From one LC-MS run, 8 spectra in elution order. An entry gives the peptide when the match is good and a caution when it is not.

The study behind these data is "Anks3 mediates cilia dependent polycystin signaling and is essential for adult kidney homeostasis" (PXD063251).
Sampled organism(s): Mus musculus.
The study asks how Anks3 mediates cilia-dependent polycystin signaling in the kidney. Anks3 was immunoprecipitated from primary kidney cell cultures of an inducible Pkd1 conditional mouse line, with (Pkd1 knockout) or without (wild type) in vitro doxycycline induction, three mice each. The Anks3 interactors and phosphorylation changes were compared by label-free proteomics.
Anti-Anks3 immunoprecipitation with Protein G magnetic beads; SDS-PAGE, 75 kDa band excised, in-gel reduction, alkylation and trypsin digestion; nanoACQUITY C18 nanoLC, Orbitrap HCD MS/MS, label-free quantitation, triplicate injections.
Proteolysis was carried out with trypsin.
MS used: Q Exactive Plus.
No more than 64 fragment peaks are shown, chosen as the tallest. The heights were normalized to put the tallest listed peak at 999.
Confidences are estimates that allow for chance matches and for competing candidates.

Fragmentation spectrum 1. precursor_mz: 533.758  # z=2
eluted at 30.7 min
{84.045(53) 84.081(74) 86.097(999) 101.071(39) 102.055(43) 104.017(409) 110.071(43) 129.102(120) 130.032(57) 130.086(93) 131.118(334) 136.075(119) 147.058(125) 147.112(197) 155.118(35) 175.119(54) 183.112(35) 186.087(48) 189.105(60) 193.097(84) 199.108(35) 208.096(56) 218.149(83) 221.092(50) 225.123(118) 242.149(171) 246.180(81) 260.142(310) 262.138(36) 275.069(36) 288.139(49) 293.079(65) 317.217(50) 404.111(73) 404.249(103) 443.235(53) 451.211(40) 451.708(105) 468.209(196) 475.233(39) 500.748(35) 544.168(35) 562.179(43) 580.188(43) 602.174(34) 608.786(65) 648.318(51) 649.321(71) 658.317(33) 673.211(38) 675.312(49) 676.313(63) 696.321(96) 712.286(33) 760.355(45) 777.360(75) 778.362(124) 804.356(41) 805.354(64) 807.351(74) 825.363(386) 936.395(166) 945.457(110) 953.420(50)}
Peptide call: LQEM[Dioxidation]ESAVK
Estimated probability: 0.90
Annotated peaks: 84.05 -> immonium E-H2O, 84.08 -> immonium K-NH3, 86.10 -> immonium L/I, 101.07 -> immonium Q, 102.06 -> immonium E, 129.10 -> y(1)-H2O, 130.09 -> y(1)-NH3, 147.11 -> y(1), 225.12 -> b(2)-NH3, 242.15 -> b(2), 246.18 -> y(2), 275.07 -> int. EM[Dioxidation]-H2O, 293.08 -> int. EM[Dioxidation], 317.22 -> y(3), 404.25 -> y(4), 468.21 -> y(8)-H2O++, 696.32 -> y(6), 807.35 -> y(7)-H2O, 825.36 -> y(7), 936.40 -> y(8)-NH3, 953.42 -> y(8)

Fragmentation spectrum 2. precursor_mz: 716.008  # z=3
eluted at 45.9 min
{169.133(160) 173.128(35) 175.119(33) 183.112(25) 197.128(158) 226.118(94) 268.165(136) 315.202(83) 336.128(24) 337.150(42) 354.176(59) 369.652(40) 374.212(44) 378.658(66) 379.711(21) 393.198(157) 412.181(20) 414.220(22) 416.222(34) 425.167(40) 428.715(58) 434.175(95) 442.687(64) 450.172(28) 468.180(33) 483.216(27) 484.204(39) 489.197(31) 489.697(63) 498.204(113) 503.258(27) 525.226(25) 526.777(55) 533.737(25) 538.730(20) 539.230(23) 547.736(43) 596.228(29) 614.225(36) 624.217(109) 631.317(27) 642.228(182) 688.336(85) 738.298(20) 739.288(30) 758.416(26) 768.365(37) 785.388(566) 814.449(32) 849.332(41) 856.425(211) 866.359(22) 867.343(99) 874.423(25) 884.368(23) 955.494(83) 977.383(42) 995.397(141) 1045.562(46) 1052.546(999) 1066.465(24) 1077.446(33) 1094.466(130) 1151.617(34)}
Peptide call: ESHNC[Propionamide]PQQVPVAPGQEAQR
Estimated probability: 0.75
Annotated peaks: 169.13 -> int. VP-CO, 175.12 -> y(1), 197.13 -> int. VP, 226.12 -> int. PQ, 268.17 -> int. PVA, 336.13 -> b(3)-H2O, 354.18 -> int. PQQ, 374.21 -> y(3), 393.20 -> y(7)++, 412.18 -> int. PGQE, 425.17 -> b(7)-H2O++, 428.72 -> y(8)++, 434.18 -> b(7)++, 450.17 -> b(4)-H2O, 468.18 -> b(4), 483.22 -> int. PGQEA, 489.20 -> b(8)-H2O++, 498.20 -> b(8)++, 503.26 -> y(4), 526.78 -> y(10)++, 538.73 -> b(9)-H2O++, 539.23 -> b(9)-H2O++ isotope, 547.74 -> b(9)++, 624.22 -> b(5)-H2O, 631.32 -> y(5), 642.23 -> b(5), 688.34 -> y(6), 739.29 -> b(6), 768.37 -> y(7)-NH3, 785.39 -> y(7), 849.33 -> b(7)-H2O, 856.43 -> y(8), 867.34 -> b(7), 955.49 -> y(9), 977.38 -> b(8)-H2O, 995.40 -> b(8), 1052.55 -> y(10), 1066.47 -> a(9), 1077.45 -> b(9)-NH3, 1094.47 -> b(9), 1151.62 -> y(11)

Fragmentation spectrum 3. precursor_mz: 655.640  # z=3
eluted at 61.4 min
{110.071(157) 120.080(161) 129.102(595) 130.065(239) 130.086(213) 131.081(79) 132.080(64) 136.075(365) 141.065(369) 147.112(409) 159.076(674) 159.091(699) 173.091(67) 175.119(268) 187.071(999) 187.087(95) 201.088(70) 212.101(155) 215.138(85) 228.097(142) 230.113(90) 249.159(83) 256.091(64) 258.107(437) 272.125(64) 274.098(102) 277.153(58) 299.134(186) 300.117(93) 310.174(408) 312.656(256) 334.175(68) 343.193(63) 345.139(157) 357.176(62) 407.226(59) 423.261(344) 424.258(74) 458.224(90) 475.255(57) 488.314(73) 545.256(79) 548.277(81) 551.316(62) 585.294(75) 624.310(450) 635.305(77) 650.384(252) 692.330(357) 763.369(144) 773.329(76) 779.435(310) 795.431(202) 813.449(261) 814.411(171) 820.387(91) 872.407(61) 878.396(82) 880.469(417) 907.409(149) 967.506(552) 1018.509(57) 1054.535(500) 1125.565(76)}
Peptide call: VN[Deamidated]GVSSGGGGVWSGAGSTGSQR
Estimated probability: 0.95
Annotated peaks: 159.09 -> immonium W, 175.12 -> y(1), 272.13 -> b(3), 458.22 -> b(5), 545.26 -> b(6), 548.28 -> y(5), 635.31 -> y(6), 692.33 -> y(7), 763.37 -> y(8), 773.33 -> b(10), 820.39 -> y(9), 872.41 -> b(11), 907.41 -> y(10)

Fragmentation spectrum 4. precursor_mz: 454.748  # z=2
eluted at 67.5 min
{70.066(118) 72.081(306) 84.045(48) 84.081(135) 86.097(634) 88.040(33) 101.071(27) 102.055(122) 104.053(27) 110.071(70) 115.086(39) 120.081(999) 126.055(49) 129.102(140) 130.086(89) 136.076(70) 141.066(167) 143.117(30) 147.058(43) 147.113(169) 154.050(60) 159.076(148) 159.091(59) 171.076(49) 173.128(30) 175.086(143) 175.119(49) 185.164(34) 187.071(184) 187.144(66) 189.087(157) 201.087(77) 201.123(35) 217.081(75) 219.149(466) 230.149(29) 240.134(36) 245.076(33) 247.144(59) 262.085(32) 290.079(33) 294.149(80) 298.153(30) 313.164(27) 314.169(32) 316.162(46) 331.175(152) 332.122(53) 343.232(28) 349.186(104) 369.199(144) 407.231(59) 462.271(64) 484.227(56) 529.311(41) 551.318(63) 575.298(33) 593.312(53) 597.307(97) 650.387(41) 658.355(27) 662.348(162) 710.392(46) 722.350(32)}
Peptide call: FVAELW[Oxidation]K
Estimated probability: 0.45
Annotated peaks: 72.08 -> immonium V, 84.05 -> immonium E-H2O, 84.08 -> immonium K-NH3, 86.10 -> immonium L/I, 102.06 -> immonium E, 120.08 -> immonium F, 129.10 -> y(1)-H2O, 130.09 -> y(1)-NH3, 147.11 -> y(1), 159.09 -> immonium W, 201.09 -> int. AE, 219.15 -> a(2), 247.14 -> b(2), 314.17 -> int. AEL, 316.16 -> int. LW[Oxidation], 331.18 -> y(2)-H2O, 349.19 -> y(2), 462.27 -> y(3), 662.35 -> y(5)

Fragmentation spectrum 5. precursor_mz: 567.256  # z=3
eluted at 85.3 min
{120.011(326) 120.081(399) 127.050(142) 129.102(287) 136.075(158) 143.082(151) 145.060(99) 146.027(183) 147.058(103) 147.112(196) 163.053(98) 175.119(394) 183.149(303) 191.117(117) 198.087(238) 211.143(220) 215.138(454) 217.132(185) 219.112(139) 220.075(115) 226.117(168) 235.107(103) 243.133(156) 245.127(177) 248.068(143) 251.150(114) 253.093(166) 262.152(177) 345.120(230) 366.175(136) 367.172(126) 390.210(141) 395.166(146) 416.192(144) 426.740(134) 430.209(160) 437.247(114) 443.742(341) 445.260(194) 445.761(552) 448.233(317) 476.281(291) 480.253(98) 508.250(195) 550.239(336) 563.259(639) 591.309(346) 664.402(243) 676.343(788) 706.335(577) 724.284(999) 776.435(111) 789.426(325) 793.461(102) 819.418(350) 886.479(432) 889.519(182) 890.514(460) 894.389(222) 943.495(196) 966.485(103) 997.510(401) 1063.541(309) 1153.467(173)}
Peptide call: GSAFAIGSDGLC[Propionamide]C[Carbamidomethyl]QSR
Estimated probability: 0.90
Annotated peaks: 120.08 -> immonium F, 127.05 -> b(2)-H2O, 145.06 -> b(2), 175.12 -> y(1), 198.09 -> b(3)-H2O, 262.15 -> y(2), 390.21 -> y(3), 416.19 -> b(5)-H2O, 550.24 -> y(4), 724.28 -> y(5), 894.39 -> y(7), 1153.47 -> y(10)

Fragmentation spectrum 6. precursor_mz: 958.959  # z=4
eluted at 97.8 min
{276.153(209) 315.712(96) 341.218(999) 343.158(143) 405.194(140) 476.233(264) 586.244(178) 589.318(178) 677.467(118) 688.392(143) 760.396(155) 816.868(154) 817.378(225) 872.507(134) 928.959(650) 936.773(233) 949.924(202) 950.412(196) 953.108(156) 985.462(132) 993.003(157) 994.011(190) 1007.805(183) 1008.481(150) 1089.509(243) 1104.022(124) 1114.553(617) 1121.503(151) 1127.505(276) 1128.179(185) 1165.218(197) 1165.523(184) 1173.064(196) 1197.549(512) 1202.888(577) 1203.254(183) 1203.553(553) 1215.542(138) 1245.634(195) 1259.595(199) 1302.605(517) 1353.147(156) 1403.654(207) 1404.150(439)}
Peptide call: IINLDNESQTTSSSN[Deamidated]NEKPEQEKEEDIAVLAEEK
Estimated probability: 0.60
Alternatives: IINLDNESQTTSSSNN[Deamidated]EKPEQEKEEDIAVLAEEK, probability 0.10; IINLDN[Deamidated]ESQTTSSSNNEKPEQEKEEDIAVLAEEK, probability 0.05
Too few site-determining ions to place the modification firmly.
Annotated peaks under the best match: 276.15 -> y(2), 341.22 -> b(3), 343.16 -> int. NLD, 405.19 -> y(3), 476.23 -> y(4), 589.32 -> y(5), 688.39 -> y(6), 872.51 -> y(8), 928.96 -> y(16)++, 993.00 -> y(17)++, 1007.81 -> y(27)+++, 1114.55 -> y(19)++, 1202.89 -> y(32)+++, 1245.63 -> y(11), 1302.61 -> y(23)++, 1353.15 -> y(24)++, 1403.65 -> b(13)

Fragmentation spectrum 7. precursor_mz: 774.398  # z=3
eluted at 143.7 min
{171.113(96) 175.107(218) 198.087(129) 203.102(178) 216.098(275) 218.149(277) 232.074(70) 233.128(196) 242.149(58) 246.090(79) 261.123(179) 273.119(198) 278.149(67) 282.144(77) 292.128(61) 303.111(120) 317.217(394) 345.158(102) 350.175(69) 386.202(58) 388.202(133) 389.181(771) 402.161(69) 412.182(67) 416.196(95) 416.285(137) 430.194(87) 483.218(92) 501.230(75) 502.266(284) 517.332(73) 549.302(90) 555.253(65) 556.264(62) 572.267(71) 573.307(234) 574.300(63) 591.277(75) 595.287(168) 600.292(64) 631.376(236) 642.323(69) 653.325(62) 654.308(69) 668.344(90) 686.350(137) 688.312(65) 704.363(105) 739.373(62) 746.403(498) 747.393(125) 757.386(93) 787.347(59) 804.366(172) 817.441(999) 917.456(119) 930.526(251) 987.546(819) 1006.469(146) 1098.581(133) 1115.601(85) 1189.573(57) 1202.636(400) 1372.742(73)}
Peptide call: TTPYQIAC[Propionamide]GISQGLADNTVVAK
Estimated probability: 0.75
Annotated peaks: 171.11 -> int. GI, 175.11 -> a(2), 198.09 -> int. SQ-H2O, 203.10 -> b(2), 216.10 -> int. SQ, 218.15 -> y(2), 232.07 -> int. C[Propionamide]G, 233.13 -> int. PY-CO, 242.15 -> int. QI, 246.09 -> int. AC[Propionamide], 261.12 -> int. PY, 273.12 -> int. SQG, 282.14 -> b(3)-H2O, 292.13 -> int. YQ, 303.11 -> int. AC[Propionamide]G, 317.22 -> y(3), 345.16 -> int. C[Propionamide]GI, 386.20 -> int. GISQ, 389.18 -> int. PYQ, 402.16 -> int. ADNT, 416.20 -> int. IAC[Propionamide]G, 416.29 -> y(4), 430.19 -> int. DNTV, 502.27 -> int. PYQI, 517.33 -> y(5), 549.30 -> y(11)-H2O++, 573.31 -> int. PYQIA, 591.28 -> b(5), 631.38 -> y(6), 686.35 -> b(6)-H2O, 704.36 -> b(6), 746.40 -> y(7), 757.39 -> b(7)-H2O, 817.44 -> y(8), 930.53 -> y(9), 987.55 -> y(10), 1006.47 -> b(9), 1098.58 -> y(11)-NH3, 1115.60 -> y(11), 1202.64 -> y(12), 1372.74 -> y(14)

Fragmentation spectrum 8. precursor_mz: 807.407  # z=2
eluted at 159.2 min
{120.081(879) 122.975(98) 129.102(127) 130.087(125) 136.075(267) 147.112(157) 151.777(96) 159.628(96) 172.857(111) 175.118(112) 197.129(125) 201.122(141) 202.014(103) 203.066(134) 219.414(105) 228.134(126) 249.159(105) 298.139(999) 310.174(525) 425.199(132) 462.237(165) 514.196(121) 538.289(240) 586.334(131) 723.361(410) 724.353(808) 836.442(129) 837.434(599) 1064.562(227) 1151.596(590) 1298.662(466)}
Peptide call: DSIFSNLIGQ[Deamidated]LDYK
Estimated probability: 0.75
Alternatives: DSIFSN[Deamidated]LIGQLDYK, probability 0.20
Too few site-determining ions to place the modification firmly.
Annotated peaks under the best match: 120.08 -> immonium F, 129.10 -> y(1)-H2O, 130.09 -> y(1)-NH3, 136.08 -> immonium Y, 147.11 -> y(1), 201.12 -> int. SI, 203.07 -> b(2), 228.13 -> int. NL, 298.14 -> b(3)-H2O, 310.17 -> y(2), 425.20 -> y(3), 462.24 -> int. IFSN, 538.29 -> y(4), 724.35 -> y(6), 837.43 -> y(7), 1064.56 -> y(9), 1151.60 -> y(10), 1298.66 -> y(11)